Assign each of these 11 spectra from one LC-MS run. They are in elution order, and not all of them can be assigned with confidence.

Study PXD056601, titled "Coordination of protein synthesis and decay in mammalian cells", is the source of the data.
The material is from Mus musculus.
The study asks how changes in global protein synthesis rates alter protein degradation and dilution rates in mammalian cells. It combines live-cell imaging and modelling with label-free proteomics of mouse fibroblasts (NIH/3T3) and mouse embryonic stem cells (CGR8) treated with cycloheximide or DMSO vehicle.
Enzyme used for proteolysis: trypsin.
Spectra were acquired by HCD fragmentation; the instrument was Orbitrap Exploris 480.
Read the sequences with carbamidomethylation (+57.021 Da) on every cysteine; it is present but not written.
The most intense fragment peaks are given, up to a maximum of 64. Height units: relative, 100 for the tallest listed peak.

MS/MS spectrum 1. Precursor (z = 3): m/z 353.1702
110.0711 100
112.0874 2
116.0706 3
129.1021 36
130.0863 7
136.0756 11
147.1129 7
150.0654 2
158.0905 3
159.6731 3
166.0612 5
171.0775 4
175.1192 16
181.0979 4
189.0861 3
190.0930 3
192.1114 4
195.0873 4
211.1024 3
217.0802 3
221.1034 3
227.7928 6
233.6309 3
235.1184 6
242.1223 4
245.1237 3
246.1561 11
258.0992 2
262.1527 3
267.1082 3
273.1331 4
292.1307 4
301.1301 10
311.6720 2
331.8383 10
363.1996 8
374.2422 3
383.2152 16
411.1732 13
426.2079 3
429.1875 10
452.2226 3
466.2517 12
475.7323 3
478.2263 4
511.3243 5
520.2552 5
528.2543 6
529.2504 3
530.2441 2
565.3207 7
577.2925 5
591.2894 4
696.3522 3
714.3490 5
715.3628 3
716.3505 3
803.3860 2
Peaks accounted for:
  175.1192 y1 +R
  246.1561 y2 +A
  383.2152 y3 +H
  192.1114 y3++
  301.1301 b2 +HY
  429.1875 b3 +Q
  528.2543 b4 +V
  158.0905 y1-NH3
  466.2517 y4-CH4SO
  565.3207 y5-CH4SO
  411.1732 b3-H2O
  273.1331 a2
  331.8383 p-CH4SO+++
  529.2504 p++
  292.1307 internal YQ
  110.0711 Imm-H
  112.0874 Imm-R-NH3
  136.0756 Imm-Y
Putative peptide: HYQVM[Oxidation]HAR (secure)
Intensity explained: 57% | Bond coverage: 6 of 7 | Species: Mus musculus
Probably co-isolated: LKSEPHHVDTSR (4+), giving y2 262.1527, y3 363.1996, y4 478.2263, y5 577.2925, y6 714.3490

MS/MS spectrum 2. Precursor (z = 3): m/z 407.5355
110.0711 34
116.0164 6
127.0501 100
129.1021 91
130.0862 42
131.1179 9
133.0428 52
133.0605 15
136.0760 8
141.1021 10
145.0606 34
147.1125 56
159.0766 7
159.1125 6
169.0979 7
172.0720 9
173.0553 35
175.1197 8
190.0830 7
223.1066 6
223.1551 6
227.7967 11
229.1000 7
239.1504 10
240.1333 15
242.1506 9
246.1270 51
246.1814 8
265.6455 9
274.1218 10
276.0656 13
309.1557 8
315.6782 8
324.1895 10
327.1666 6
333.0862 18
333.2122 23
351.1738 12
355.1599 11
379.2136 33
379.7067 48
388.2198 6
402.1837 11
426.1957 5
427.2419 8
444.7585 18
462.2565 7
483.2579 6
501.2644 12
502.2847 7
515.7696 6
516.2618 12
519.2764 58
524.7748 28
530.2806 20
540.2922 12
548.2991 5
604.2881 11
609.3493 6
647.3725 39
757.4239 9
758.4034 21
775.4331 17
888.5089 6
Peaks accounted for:
  147.1125 y1 +K
  246.1814 y2 +V
  333.2122 y3 +S
  462.2565 y4 +E
  519.2764 y5 +G
  647.3725 y6 +K
  324.1895 y6++
  775.4331 y7 +Q
  388.2198 y7++
  888.5089 y8 +L
  444.7585 y8++
  524.7748 y9++ +C
  173.0553 b2 +GD
  333.0862 b3 +C
  129.1021 y1-H2O
  130.0862 y1-NH3
  501.2644 y5-H2O
  315.6782 y6-NH3++
  757.4239 y7-H2O
  758.4034 y7-NH3
  379.2136 y7-H2O++
  379.7067 y7-NH3++
  515.7696 y9-H2O++
  516.2618 y9-NH3++
  145.0606 a2
  242.1506 internal LQ
  246.1270 internal CL-CO
  274.1218 internal CL
  276.0656 internal DC
  133.0428 Imm-C(cam)
Putative peptide: GDCLQKGESVK (secure)
Intensity explained: 65% | Bond coverage: 9 of 10 | Species: Mus musculus

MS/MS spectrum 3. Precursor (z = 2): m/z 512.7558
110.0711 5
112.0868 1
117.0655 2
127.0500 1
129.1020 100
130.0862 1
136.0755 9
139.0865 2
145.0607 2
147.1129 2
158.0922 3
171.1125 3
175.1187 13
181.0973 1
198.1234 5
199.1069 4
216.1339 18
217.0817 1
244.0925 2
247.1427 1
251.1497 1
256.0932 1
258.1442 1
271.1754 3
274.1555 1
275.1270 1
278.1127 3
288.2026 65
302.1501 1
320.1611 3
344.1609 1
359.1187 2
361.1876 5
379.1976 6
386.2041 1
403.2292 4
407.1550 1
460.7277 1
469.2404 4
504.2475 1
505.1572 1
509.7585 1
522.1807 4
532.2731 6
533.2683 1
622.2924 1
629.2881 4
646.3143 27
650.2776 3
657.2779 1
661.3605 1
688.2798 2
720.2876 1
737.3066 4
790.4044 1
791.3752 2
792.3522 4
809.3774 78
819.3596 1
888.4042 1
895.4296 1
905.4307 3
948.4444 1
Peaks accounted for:
  175.1187 y1 +R
  288.2026 y2 +I
  403.2292 y3 +D
  532.2731 y4 +E
  646.3143 y5 +N
  809.3774 y6 +Y
  469.2404 y7++ +K
  216.1339 b2 +SK
  379.1976 b3 +Y
  737.3066 b6 +NED
  158.0922 y1-NH3
  271.1754 y2-NH3
  386.2041 y3-NH3
  629.2881 y5-NH3
  792.3522 y6-NH3
  460.7277 y7-NH3++
  198.1234 b2-H2O
  199.1069 b2-NH3
  361.1876 b3-H2O
  720.2876 b6-NH3
  504.2475 p-NH3++
  244.0925 internal NE
  278.1127 internal YN
  359.1187 internal NED
  407.1550 internal YNE
  522.1807 internal YNED
  112.0868 Imm-R-NH3
  136.0755 Imm-Y
Putative peptide: SKYNEDIR (secure)
Intensity explained: 64% | Bond coverage: 7 of 7 | Species: Mus musculus

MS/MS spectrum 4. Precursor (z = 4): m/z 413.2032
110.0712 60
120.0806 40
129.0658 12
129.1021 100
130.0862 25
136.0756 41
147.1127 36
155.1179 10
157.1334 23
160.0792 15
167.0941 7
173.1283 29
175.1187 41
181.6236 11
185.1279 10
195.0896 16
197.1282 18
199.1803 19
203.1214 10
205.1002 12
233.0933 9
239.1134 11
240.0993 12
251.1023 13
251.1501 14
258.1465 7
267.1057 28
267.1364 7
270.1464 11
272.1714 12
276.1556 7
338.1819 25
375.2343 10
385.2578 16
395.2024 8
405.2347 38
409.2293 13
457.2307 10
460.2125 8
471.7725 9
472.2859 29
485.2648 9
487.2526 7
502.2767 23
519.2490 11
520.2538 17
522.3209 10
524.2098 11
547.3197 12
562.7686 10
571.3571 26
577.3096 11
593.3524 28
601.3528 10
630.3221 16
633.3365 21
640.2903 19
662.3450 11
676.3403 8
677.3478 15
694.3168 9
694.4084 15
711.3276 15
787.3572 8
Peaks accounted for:
  147.1127 y1 +K
  181.6236 y3++ +SK
  457.2307 b8++
  129.1021 y1-H2O
  130.0862 y1-NH3
  110.0712 Imm-H
Putative peptide: GEHLLHEPMEDSKK (uncertain)

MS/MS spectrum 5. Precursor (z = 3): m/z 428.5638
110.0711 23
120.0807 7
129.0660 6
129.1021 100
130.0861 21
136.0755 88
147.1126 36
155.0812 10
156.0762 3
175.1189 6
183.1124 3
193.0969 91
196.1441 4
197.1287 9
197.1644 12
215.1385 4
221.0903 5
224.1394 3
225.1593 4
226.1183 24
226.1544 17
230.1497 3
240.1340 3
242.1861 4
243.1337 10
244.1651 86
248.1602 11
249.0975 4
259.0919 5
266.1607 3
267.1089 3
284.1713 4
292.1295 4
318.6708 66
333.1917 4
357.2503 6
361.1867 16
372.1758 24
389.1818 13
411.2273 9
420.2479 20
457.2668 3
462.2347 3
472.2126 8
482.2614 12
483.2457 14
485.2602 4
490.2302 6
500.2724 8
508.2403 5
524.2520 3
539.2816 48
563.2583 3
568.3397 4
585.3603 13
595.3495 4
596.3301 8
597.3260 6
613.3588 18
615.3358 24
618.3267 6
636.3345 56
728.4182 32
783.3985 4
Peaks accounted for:
  147.1126 y1 +K
  284.1713 y2 +H
  783.3985 y6
  129.1021 y1-H2O
  130.0861 y1-NH3
  266.1607 y2-H2O
  524.2520 y4-NH3
  636.3345 y5-H2O
  318.6708 y5-H2O++
  224.1394 b2-H2O
  110.0711 Imm-H
Putative peptide: QIMKEIQEHK (probable)
Intensity explained: 30% | Bond coverage: 3 of 9 | Species: Mus musculus
Probably co-isolated: KLEEIPK (2+), giving b2 242.1861, y2 244.1651, y3 357.2503, b4 500.2724, b5 613.3588, y5 615.3358, y6 728.4182

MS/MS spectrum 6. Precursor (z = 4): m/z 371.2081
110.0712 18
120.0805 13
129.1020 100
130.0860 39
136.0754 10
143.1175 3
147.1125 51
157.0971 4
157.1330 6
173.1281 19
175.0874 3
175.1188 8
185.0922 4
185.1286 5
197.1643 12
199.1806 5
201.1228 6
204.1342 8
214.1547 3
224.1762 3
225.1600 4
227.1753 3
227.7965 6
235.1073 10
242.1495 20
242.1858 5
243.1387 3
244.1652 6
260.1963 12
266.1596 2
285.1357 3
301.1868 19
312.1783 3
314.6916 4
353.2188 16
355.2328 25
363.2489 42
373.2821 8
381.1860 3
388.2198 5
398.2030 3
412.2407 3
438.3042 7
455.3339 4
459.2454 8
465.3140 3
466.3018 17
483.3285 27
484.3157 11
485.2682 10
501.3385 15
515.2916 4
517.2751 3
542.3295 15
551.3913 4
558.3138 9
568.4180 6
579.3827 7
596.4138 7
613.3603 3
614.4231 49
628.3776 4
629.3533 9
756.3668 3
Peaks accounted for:
  147.1125 y1 +K
  204.1342 y2 +G
  301.1868 y3 +P
  388.2198 y4 +S
  485.2682 y5 +P
  243.1387 y5++
  613.3603 y6 +K
  756.3668 b6
  129.1020 y1-H2O
  130.0860 y1-NH3
  235.1073 a2
  381.1860 internal HKD
  110.0712 Imm-H
  120.0805 Imm-F
Putative peptide: DFHKDILKPSPGK (secure)
Intensity explained: 38% | Bond coverage: 7 of 12 | Species: Mus musculus

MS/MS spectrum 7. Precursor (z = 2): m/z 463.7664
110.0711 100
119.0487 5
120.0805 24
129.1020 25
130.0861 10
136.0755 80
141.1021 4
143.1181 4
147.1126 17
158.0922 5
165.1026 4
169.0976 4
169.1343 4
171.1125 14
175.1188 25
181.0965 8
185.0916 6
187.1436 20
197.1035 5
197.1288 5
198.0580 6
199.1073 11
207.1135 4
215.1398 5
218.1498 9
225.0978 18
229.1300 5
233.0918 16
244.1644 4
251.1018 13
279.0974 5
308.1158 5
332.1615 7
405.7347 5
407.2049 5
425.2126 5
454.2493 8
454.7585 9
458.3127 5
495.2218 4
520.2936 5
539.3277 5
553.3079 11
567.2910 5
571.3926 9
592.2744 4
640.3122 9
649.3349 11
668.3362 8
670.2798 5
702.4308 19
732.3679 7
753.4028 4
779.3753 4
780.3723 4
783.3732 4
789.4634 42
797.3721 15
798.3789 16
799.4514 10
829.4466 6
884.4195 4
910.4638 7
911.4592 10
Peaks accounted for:
  175.1188 y1 +R
  458.3127 y4 +LVA
  571.3926 y5 +I
  702.4308 y6 +M
  789.4634 y7 +S
  225.0978 b2 +HS
  158.0922 y1-NH3
  229.1300 y2-NH3
  197.1035 a2
  454.7585 p-H2O++
  332.1615 internal SMI
  110.0711 Imm-H
Putative peptide: HSMILVAR (secure)
Intensity explained: 34% | Bond coverage: 5 of 7 | Species: Mus musculus
Probably co-isolated: YDPTIEDSYRK (3+), giving y1 147.1126, b2 279.0974, y4 553.3079, y5 668.3362, y6 797.3721, y7 910.4638

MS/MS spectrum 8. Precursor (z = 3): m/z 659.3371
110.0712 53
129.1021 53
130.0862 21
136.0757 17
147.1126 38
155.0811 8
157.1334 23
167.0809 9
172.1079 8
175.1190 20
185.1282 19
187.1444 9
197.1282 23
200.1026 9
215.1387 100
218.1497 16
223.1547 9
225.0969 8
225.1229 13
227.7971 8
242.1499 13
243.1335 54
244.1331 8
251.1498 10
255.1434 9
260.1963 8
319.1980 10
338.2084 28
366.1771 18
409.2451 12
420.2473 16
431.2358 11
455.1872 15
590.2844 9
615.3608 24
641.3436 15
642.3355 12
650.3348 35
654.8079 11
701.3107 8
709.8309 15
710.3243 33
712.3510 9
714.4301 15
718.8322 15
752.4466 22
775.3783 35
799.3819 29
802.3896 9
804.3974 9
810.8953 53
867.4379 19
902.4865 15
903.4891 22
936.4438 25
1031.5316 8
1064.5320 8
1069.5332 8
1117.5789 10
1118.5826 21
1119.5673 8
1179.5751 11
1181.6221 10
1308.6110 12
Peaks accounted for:
  147.1126 y1 +K
  218.1497 y2 +A
  319.1980 y3 +T
  420.2473 y4 +T
  712.3510 y6 +YE
  799.3819 y7 +S
  936.4438 y8 +H
  1064.5320 y9 +K
  590.2844 y10++ +D
  1308.6110 y11 +E
  654.8079 y11++
  718.8322 y12++ +Q
  775.3783 y13++ +L
  810.8953 y14++ +A
  867.4379 y15++ +I
  243.1335 b2 +EL
  129.1021 y1-H2O
  130.0862 y1-NH3
  709.8309 y12-H2O++
  710.3243 y12-NH3++
  802.3896 y14-NH3++
  225.1229 b2-H2O
  338.2084 b3-H2O
  409.2451 b4-H2O
  215.1387 a2
  157.1334 internal IA-CO
  185.1282 internal IA
  225.0969 internal HS
  242.1499 internal LQ
  110.0712 Imm-H
  136.0757 Imm-Y
Putative peptide: ELIALQEDKHSYETTAK (secure)
Intensity explained: 64% | Bond coverage: 14 of 16 | Species: Mus musculus
Probably co-isolated: QASQGMVGQLAAR (2+), giving y1 175.1190, b2 200.1026, y6 615.3608, y7 714.4301, y9 902.4865, y11 1117.5789

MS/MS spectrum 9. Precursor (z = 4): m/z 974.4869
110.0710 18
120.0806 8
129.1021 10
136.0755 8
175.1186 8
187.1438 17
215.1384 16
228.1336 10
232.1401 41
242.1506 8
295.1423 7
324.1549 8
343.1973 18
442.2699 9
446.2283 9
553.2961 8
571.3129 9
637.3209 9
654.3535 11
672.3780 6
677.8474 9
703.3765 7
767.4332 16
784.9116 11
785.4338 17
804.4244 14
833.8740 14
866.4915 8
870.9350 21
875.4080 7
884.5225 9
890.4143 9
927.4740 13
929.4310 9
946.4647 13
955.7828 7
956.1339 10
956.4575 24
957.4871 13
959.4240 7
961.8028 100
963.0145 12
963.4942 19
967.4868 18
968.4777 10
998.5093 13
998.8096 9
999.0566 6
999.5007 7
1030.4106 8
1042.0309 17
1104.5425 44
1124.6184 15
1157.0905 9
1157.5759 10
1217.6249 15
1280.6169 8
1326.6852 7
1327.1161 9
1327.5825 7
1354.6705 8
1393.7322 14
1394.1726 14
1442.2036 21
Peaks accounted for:
  175.1186 y1 +R
  232.1401 y2 +G
  446.2283 y4 +VD
  703.3765 y7 +GSL
  804.4244 y8 +T
  967.4868 y9 +Y
  1104.5425 y10 +H
  1217.6249 y11 +I
  1354.6705 y12 +H
  677.8474 y12++
  784.9116 y14++ +TL
  870.9350 y16++ +GD
  927.4740 y17++ +I
  963.0145 y18++ +A
  998.5093 y19++ +A
  1042.0309 y20++ +S
  1157.0905 y22++ +TE
  1280.6169 y24++ +SC
  929.4310 y26+++ +PE
  1442.2036 y27++ +P
  961.8028 y27+++
  215.1384 b2 +TL
  343.1973 b3 +Q
  442.2699 b4 +V
  571.3129 b5 +E
  785.4338 b7 +TL
  884.5225 b8 +V
  553.2961 b5-H2O
  654.3535 b6-H2O
  767.4332 b7-H2O
  866.4915 b8-H2O
  187.1438 a2
  228.1336 internal QV
  242.1506 internal LQ
  324.1549 internal PPE
  110.0710 Imm-H
  136.0755 Imm-Y
Putative peptide: TLQVETLVQPPESCTESAAIGDTLHIHYTGSLVDGR (secure)
Intensity explained: 68% | Bond coverage: 25 of 35 | Species: Mus musculus

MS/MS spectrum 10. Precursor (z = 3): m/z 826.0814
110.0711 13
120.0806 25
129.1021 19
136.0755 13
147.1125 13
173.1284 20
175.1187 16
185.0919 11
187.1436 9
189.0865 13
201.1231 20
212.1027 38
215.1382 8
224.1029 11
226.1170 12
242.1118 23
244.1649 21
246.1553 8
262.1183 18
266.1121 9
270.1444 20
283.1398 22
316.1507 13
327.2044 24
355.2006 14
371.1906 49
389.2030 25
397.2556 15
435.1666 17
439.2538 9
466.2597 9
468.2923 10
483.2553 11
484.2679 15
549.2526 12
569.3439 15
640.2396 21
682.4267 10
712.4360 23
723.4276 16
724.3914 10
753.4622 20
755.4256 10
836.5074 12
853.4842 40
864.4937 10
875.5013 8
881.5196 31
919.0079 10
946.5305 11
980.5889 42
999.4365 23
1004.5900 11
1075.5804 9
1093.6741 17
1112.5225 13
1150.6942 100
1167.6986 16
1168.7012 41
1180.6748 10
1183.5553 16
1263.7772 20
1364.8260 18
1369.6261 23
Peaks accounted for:
  175.1187 y1 +R
  723.4276 y6
  836.5074 y7 +L
  1180.6748 y10 +TDK
  755.4256 y13++ +SEL
  853.4842 y15++ +PV
  919.0079 y16++ +M
  640.2396 b6
  110.0711 Imm-H
Putative peptide: [Gln->pyro-Glu]-QDMPNAMPVSELTDKLGLQHLR (probable)
Intensity explained: 12% | Bond coverage: 7 of 21 | Species: Mus musculus
Probably co-isolated: STVTIGLVQALTAHLK (2+), giving y1 147.1125, b2 189.0865, b4 389.2030, y3 397.2556, y4 468.2923, y5 569.3439, y6 682.4267, y7 753.4622, y8 881.5196, y9 980.5889, y10 1093.6741, y11 1150.6942, y12 1263.7772, y13 1364.8260

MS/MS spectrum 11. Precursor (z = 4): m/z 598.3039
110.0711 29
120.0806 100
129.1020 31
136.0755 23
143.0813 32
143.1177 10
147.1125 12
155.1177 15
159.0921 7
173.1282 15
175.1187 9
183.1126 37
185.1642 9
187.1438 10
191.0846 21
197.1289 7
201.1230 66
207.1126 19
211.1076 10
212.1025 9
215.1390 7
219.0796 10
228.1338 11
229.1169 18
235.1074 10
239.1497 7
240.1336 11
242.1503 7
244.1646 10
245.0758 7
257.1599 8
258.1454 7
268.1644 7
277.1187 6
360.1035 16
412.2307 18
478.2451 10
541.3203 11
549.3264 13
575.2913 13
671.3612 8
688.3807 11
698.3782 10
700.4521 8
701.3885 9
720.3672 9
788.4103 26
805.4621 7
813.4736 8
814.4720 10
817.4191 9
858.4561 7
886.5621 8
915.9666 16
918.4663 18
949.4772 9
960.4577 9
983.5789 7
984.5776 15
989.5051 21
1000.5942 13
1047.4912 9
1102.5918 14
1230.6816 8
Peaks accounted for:
  147.1125 y1 +K
  412.2307 y3 +HQ
  575.2913 y4 +Y
  688.3807 y5 +L
  817.4191 y6 +E
  918.4663 y7 +T
  989.5051 y8 +A
  1102.5918 y9 +L
  1230.6816 y10 +K
  858.4561 y14++
  915.9666 y15++ +D
  229.1169 b2 +EV
  129.1020 y1-H2O
  257.1599 y2-H2O
  258.1454 y2-NH3
  211.1076 b2-H2O
  201.1230 a2
  360.1035 internal DDE
  110.0711 Imm-H
  136.0755 Imm-Y
Putative peptide: EVLSMDDEIQKLATELYHQK (secure)
Intensity explained: 38% | Bond coverage: 12 of 19 | Species: Mus musculus